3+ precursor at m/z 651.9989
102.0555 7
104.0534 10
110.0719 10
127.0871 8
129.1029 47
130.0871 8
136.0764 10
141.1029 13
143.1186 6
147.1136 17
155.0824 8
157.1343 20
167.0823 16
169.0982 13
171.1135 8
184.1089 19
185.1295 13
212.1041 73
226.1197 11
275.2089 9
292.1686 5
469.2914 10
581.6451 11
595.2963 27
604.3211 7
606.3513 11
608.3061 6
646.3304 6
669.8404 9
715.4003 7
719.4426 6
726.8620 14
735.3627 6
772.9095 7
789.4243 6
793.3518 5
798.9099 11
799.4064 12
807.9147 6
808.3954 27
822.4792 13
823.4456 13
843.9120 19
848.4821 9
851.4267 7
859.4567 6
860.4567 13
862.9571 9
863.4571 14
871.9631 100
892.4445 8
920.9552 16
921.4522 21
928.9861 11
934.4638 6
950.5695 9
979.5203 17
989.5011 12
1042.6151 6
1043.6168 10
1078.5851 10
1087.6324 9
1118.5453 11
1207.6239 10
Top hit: LGPAYNMEVMEIHHGKK, 99%
Bonds covered: 15 of 16 | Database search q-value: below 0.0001 | From protein: 4-hydroxy-tetrahydrodipicolinate reductase (dapB, A0A4P6HK22) | Residues: 139-155
Labelled peaks: 102.0555 = immonium E | 104.0534 = immonium M | 110.0719 = immonium H | 129.1029 = y(1)-H2O+ | 130.0871 = y(1)-NH3+ | 136.0764 = immonium Y | 143.1186 = a(2)+ | 147.1136 = y(1)+ | 171.1135 = b(2)+ | 226.1197 = int. GPA | 275.2089 = y(2)+ | 469.2914 = y(4)+ | 595.2963 = y(15)+++ | 604.3211 = y(10)++ | 606.3513 = y(5)+ | 646.3304 = precursor-NH3+++ | 669.8404 = y(11)++ | 719.4426 = y(6)+ | 726.8620 = y(12)++ | 808.3954 = y(13)++ | 843.9120 = y(14)++ | 848.4821 = y(7)+ | 892.4445 = y(15)++ | 920.9552 = y(16)++ | 921.4522 = y(16)++ M+1 | 979.5203 = y(8)+ | 1078.5851 = y(9)+ | 1207.6239 = y(10)+

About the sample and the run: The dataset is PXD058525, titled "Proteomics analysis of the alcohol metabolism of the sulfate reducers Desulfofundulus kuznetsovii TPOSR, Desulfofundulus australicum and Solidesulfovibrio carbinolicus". The digestion used trypsin. For these measurements the instrument was Orbitrap Exploris 480 and fragmentation was done by HCD.